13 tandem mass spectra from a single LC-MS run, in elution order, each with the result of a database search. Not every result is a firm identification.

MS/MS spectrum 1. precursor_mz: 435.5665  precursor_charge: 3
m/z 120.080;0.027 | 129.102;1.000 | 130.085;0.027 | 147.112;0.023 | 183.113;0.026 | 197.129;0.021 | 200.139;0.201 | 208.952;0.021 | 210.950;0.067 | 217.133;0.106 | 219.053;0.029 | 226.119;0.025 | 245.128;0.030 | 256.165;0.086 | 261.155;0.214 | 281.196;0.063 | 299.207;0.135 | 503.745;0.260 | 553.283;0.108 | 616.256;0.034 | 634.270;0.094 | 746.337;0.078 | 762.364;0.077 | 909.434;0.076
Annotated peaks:
y1 +K: 147.112
y2 +N: 261.155
y5 +EED: 634.270
y6 +K: 762.364
y7 +F: 909.434
y8 2+ +P: 503.745
y9 2+ +V: 553.283
b2 +AK: 200.139
b3 +V: 299.207
y1-H2O: 129.102
y1-NH3: 130.085
y5-H2O: 616.256
b2-NH3: 183.113
b3-H2O: 281.196
int VP: 197.129
int PF-CO: 217.133
int PF: 245.128
int PFKEED: 746.337
imm(F): 120.080
Match: AKVPFKEEDNK
Confidence: 99%
PTMs: none
Formula: C58H93N15O19
Mass error: +0.3 ppm
Backbone bonds with an ion: 7 of 10
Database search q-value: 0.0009
Observed mass: 1303.678 Da

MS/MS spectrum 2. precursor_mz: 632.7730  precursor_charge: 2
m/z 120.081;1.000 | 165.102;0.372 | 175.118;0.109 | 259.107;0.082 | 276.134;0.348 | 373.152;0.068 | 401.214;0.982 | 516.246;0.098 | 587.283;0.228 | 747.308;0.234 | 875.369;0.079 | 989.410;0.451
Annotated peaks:
y1 +R: 175.118
y3 +PE: 401.214
y4 +D: 516.246
y5 +A: 587.283
y6 +C[+57.0215]: 747.308
y7 +Q: 875.369
y8 +N: 989.410
b2 +FQ: 276.134
b2-NH3: 259.107
b3-NH3: 373.152
imm(F): 120.081
Match: FQNQC[+57.0215]ADPER
Confidence: 99%
PTMs: carbamidomethylation on C5
Formula: C51H77N17O19S
Mass error: +1.0 ppm
Backbone bonds with an ion: 7 of 9
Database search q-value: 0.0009
Observed mass: 1263.531 Da

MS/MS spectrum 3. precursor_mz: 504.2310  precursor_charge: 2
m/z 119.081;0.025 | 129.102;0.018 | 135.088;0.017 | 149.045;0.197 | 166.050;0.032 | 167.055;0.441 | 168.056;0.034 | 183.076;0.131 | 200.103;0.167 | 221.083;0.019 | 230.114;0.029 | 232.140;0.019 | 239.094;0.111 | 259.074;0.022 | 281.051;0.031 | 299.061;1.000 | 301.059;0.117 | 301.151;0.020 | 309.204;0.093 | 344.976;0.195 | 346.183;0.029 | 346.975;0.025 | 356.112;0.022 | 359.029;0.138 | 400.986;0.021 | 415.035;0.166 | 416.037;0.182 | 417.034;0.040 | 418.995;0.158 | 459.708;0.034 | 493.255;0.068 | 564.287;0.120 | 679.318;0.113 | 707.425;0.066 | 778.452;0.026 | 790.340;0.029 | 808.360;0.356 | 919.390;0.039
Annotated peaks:
y2 +GR: 232.140
y3 +N: 346.183
y4 +F: 493.255
y5 +A: 564.287
y6 +D: 679.318
y7 +E: 808.360
b2 +AQ: 200.103
y7-H2O: 790.340
y8-NH3: 919.390
y8-H2O 2+: 459.708
b2-NH3: 183.076
a3: 301.151
Match: AQEDAFNGR
Confidence: 99%
PTMs: none
Formula: C41H62N14O16
Mass error: +0.6 ppm
Backbone bonds with an ion: 6 of 8
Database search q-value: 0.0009
Observed mass: 1006.447 Da

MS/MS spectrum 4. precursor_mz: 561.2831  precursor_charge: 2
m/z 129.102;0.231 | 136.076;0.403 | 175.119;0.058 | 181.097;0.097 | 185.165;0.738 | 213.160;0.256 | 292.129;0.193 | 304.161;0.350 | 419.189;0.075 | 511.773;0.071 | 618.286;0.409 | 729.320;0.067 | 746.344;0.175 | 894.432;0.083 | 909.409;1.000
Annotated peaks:
y1 +R: 175.119
y2 +E: 304.161
y3 +D: 419.189
y5 +AQ: 618.286
y6 +Q: 746.344
y7 +Y: 909.409
b2 +IV: 213.160
y6-NH3: 729.320
a2: 185.165
int YQ: 292.129
imm(Y): 136.076
Match: IVYQAQDER
Confidence: 99%
PTMs: none
Formula: C48H76N14O17
Mass error: +0.3 ppm
Backbone bonds with an ion: 6 of 8
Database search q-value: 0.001
Observed mass: 1120.552 Da

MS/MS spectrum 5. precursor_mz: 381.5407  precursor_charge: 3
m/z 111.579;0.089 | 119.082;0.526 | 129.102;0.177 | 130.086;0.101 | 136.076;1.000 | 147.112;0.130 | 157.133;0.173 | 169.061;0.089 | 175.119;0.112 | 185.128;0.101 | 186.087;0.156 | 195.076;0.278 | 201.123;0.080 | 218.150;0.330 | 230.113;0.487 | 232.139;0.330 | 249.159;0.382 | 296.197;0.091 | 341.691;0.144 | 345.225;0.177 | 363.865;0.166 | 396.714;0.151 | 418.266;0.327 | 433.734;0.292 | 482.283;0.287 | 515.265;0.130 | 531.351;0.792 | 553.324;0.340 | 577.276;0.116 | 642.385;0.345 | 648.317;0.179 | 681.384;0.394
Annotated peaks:
y1 +R: 175.119
y2 +G: 232.139
y3 +I: 345.225
y4 +H: 482.283
y5 +A: 553.324
y6 +Q: 681.384
y8 2+ +GQ: 433.734
y9 2+ +Y: 515.265
y7-NH3 2+: 396.714
a2: 249.159
int GQ: 186.087
imm(Y): 136.076
Match: LYGQQAHIGR
Confidence: 99%
PTMs: none
Formula: C50H79N17O14
Mass error: +0.9 ppm
Backbone bonds with an ion: 8 of 9
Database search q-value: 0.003
Observed mass: 1141.600 Da

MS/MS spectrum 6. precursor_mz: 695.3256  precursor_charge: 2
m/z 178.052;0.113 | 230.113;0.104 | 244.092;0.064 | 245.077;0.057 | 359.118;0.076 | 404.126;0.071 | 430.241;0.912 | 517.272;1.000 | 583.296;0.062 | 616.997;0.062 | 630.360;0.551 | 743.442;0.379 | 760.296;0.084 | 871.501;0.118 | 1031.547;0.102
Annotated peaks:
y4: 430.241
y5 +S: 517.272
y6 +L: 630.360
y7 +L: 743.442
y8 +Q: 871.501
y9 +C[+57.0215]: 1031.547
b3 +GGE: 244.092
b4 +D: 359.118
b7 +C[+57.0215]QL: 760.296
int ED: 245.077
int DC[+57.0215]Q: 404.126
Match: GGEDC[+57.0215]QLLSPGTR
Confidence: 99%
PTMs: carbamidomethylation on C5
Formula: C55H92N18O22S
Mass error: +0.9 ppm
Backbone bonds with an ion: 7 of 12
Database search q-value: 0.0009
Observed mass: 1388.637 Da

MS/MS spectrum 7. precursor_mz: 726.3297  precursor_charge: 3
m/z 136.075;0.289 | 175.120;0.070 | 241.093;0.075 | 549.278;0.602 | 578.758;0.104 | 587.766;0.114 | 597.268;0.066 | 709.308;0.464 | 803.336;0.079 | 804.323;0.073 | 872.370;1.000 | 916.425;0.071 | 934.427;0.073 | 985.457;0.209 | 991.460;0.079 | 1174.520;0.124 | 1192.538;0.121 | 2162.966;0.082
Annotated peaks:
y1 +R: 175.120
y4 +PNY: 549.278
y5 +C[+57.0215]: 709.308
y6 +Y: 872.370
y7 +I: 985.457
b8: 934.427
b9 +G: 991.460
b11 +NS: 1192.538
b7-H2O: 803.336
b7-NH3: 804.323
b8-H2O: 916.425
b11-H2O: 1174.520
b11-H2O 2+: 587.766
imm(Y): 136.075
Match: EAYRDEGLGNSIYC[+57.0215]PNYR
Confidence: 90%
PTMs: carbamidomethylation on C14
Formula: C93H137N27O32S
Mass error: +1.3 ppm
Backbone bonds with an ion: 7 of 17
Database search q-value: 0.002
Observed mass: 2175.967 Da

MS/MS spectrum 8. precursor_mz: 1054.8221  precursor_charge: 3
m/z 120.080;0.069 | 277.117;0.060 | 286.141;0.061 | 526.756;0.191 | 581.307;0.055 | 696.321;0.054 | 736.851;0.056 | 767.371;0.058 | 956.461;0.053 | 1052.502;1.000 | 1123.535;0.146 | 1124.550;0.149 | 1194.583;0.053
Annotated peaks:
y5: 581.307
y7 +AD: 767.371
y10 +PST: 1052.502
y10 2+: 526.756
y11 +A: 1123.535
y12 +A: 1194.583
b3 +VAD: 286.141
b14-H2O 2+: 736.851
int EF: 277.117
imm(F): 120.080
Match: VADFTQDKVTQAGEFESDAAPSTADTAAYR
Confidence: 60%
Observed mass: 3161.444 Da

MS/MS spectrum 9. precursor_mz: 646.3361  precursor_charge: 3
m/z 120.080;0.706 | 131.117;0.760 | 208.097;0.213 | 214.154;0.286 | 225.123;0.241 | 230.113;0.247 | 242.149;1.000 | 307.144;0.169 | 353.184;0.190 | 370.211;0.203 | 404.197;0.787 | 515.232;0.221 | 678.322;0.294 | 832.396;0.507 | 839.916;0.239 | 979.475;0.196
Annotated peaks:
y2 +C[+57.0215]K: 307.144
y3 +P: 404.197
y7: 832.396
y8 +F: 979.475
y11 2+ +TQF: 678.322
b2 +IQ: 242.149
b3 +Q: 370.211
y4-H2O: 515.232
y14-NH3 2+: 839.916
b2-NH3: 225.123
b3-NH3: 353.184
a2: 214.154
int TQ: 230.113
imm(F): 120.080
Match: IQQLVTQFFNGKEPC[+57.0215]K
Confidence: 90%
PTMs: carbamidomethylation on C15
Formula: C87H137N23O25S
Mass error: -0.6 ppm
Backbone bonds with an ion: 7 of 15
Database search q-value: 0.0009
Observed mass: 1935.986 Da

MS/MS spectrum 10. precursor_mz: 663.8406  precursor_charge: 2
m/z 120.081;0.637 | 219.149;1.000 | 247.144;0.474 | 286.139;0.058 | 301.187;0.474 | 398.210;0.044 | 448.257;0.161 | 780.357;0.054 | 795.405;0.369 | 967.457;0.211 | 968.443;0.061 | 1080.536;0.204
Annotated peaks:
y3 +PGK: 301.187
y4 +F: 448.257
y7 +PSY: 795.405
y7 2+: 398.210
y9 +GD: 967.457
y10 +I: 1080.536
b2 +FV: 247.144
a2: 219.149
int IGD: 286.139
imm(F): 120.081
Match: FVIGDPSYFPGK
Confidence: 90%
PTMs: none
Formula: C65H91N13O17
Mass error: +0.8 ppm
Backbone bonds with an ion: 5 of 11
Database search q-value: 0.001
Observed mass: 1325.667 Da

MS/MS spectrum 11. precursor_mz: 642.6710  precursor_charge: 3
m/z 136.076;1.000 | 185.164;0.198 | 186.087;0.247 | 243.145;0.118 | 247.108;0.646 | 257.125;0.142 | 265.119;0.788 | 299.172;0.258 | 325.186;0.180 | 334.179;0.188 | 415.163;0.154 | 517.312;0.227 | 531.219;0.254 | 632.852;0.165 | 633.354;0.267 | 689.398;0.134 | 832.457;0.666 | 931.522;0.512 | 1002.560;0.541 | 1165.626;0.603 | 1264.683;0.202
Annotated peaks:
y5: 517.312
y8 +SEV: 832.457
y9 +V: 931.522
y10 +A: 1002.560
y11 +Y: 1165.626
y12 +V: 1264.683
y12 2+: 632.852
y13 2+ +I: 689.398
b5-H2O: 531.219
a2: 265.119
int AN: 186.087
int NK: 243.145
int ANA: 257.125
int NAI: 299.172
int VYA: 334.179
imm(Y): 136.076
Match: EYANAIVYAVSEVGANKK
Confidence: 90%
PTMs: none
Formula: C86H136N22O28
Mass error: +0.9 ppm
Backbone bonds with an ion: 7 of 17
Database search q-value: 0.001
Observed mass: 1924.991 Da

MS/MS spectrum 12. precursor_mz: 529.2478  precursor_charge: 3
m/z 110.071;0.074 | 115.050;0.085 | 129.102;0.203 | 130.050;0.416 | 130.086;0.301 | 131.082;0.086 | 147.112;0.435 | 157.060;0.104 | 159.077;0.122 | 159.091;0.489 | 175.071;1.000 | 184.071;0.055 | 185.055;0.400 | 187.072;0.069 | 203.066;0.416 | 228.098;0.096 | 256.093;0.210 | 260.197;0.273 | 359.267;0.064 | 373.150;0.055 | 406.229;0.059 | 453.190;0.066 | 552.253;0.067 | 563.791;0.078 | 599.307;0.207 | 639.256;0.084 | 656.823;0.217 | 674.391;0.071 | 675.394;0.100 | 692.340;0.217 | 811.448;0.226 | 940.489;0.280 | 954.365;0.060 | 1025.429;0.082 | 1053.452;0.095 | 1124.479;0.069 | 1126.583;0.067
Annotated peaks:
y1 +K: 147.112
y2 +I: 260.197
y3 +V: 359.267
y5 +WE: 674.391
y6 +H: 811.448
y6 2+: 406.229
y7 +E: 940.489
y8 +W: 1126.583
y8 2+: 563.791
y9 2+ +A: 599.307
y10 2+ +D: 656.823
y11 2+ +A: 692.340
b2 +DS: 203.066
y1-H2O: 129.102
y1-NH3: 130.086
b2-H2O: 185.055
b3-H2O: 256.093
a2: 175.071
int SA-CO: 131.082
int SA: 159.077
int AD: 187.072
int DAW: 373.150
int WEH: 453.190
imm(H): 110.071
imm(W): 159.091
Match: DSADAWEHWEVIK
Confidence: 99%
PTMs: none
Formula: C72H100N18O23
Mass error: +0.4 ppm
Backbone bonds with an ion: 10 of 12
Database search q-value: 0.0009
Observed mass: 1584.722 Da

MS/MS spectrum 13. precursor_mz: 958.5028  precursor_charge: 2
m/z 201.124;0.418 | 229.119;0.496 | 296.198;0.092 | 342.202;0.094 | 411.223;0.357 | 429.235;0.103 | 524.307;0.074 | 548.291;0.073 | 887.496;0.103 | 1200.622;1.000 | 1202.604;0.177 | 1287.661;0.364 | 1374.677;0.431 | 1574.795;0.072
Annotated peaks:
y8: 887.496
y11 +PSE: 1200.622
y12 +S: 1287.661
y13 +S: 1374.677
y15 +SL: 1574.795
b2 +DI: 229.119
b3 +L: 342.202
b4 +S: 429.235
b4-H2O: 411.223
b5-H2O: 524.307
a2: 201.124
Match: DILSLSSPSEGTQELALR
Confidence: 90%
PTMs: none
Formula: C81H138N22O31
Mass error: +0.6 ppm
Backbone bonds with an ion: 7 of 17
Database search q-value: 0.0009
Observed mass: 1914.991 Da

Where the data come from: The proteins packaged in purified particles of medusavirus, a large DNA virus from hot spring water that infects Acanthamoeba, were identified. A single shotgun proteomics run of the purified virions was acquired. Virions purified by sucrose gradient, lysed in 0.5% SDS at 65°C, TCA precipitated, reduced with DTT, alkylated with iodoacetamide, trypsin digested; nanoLC-MS/MS on EASY-nLC 1200 with Q Exactive Plus, Mascot search. Sample details: organism: Medusavirus; material: purified virus particles; extract: whole virion proteins, tryptic digest; genome: AP018495. Proteins were proteolysed with trypsin. Instrument for these spectra: Q Exactive Plus.